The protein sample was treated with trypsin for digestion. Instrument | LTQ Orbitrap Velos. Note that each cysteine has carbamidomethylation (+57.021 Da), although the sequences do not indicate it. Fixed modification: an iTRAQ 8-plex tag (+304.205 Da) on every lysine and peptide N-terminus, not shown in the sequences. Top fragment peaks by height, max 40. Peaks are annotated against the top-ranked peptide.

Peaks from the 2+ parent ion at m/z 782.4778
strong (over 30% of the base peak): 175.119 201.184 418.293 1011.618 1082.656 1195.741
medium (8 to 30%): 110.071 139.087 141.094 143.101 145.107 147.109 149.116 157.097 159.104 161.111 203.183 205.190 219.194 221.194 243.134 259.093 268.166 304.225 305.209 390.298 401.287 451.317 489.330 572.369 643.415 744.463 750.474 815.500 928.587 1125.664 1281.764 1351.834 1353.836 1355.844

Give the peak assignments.
175.119 = y1 +R | 401.287 = y3 +LL | 643.415 = y5 +LE | 744.463 = y6 +T | 815.500 = y7 +A | 928.587 = y8 +L | 418.293 = b1 +L | 489.330 = b2 +A | 1011.618 = y9-CH4SO | 1082.656 = y10-CH4SO | 572.369 = b3-CH4SO | 390.298 = a1 | 750.474 = parent-CH4SO++

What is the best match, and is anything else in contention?
LAM(ox)LATLELLR
Confidence: very strong, 99%

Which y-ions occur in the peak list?
y1, y3, y5, y6, y7 and y8.

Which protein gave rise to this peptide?
Protein fucoxanthin chlorophyll a/c protein (PTTT1_LOCUS43426, A0A8J9X5X0), residues 161 to 171; the same sequence is also encoded elsewhere (other genes: 1).

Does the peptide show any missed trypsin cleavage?
No missed sites.